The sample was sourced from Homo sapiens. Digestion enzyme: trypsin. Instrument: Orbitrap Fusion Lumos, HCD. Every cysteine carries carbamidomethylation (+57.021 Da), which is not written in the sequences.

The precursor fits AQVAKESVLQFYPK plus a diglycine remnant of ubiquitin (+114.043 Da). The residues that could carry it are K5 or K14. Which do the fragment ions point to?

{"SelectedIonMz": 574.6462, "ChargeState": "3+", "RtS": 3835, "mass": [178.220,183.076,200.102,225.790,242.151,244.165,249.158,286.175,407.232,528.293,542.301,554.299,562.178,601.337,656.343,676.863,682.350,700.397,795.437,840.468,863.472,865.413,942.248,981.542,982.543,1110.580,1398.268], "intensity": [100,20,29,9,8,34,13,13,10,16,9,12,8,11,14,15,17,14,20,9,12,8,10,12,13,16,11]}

When tested against y2 at 244.165, y5 at 682.350 and y9 at 1110.580, the placement at K5 holds and the placement at K14 does not. AQVAK(+114.04)ESVLQFYPK, modified at K5.

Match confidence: 0.99
Interpreted peaks: 183.076 is b2-NH3 | 200.102 is b2 | 244.165 is y2 | 407.232 is y3 | 554.299 is y4 | 676.863 is y10++ | 682.350 is y5 | 795.437 is y6 | 981.542 is y8 | 982.543 is y8 isotope | 1110.580 is y9